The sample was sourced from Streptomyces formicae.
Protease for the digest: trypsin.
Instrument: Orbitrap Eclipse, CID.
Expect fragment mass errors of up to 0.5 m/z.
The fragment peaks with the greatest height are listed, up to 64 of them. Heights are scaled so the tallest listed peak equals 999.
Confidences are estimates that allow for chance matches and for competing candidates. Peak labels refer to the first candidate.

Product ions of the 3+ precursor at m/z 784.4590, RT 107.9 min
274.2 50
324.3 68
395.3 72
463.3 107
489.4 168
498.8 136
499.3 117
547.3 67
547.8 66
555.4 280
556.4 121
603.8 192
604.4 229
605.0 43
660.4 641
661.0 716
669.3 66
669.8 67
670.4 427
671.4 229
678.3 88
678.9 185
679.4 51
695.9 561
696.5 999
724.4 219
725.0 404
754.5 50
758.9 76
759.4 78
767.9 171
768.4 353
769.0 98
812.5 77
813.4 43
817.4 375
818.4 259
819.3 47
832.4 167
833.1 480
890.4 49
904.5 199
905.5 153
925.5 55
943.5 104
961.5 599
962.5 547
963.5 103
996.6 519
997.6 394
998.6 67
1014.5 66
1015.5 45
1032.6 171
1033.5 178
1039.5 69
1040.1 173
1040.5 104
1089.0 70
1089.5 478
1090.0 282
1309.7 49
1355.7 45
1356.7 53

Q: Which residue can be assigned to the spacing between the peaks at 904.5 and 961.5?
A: Difference 57.0, in line with glycine (G) (residue mass 57.0).

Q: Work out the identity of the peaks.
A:
274.2  y2
463.3  b6 2+
489.4  b2
498.8  b7 2+
547.3  b8 2+
555.4  y5
556.4  y5 M+1
603.8  b9 2+
660.4  b10 2+
669.3  y13-H2O 2+
670.4  y6
671.4  y6 M+1
678.9  y13 2+
695.9  b11 2+
724.4  b12 2+
758.9  b13-H2O 2+
768.4  b13 2+
812.5  b5
813.4  b5 M+1
817.4  y7
832.4  b14-H2O 2+
904.5  y8
925.5  b6
943.5  y9-H2O
961.5  y9
996.6  b7
997.6  b7 M+1
1014.5  y10-H2O
1032.6  y10
1040.1  b18 2+
1089.5  b19 2+
1355.7  y13

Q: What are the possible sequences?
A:
* [TMTpro]-ALPPELAPLLAGSFDPALVR: high

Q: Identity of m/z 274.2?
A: The peak at m/z 274.2 is y2: the last 2 residues (VR), charge 1+.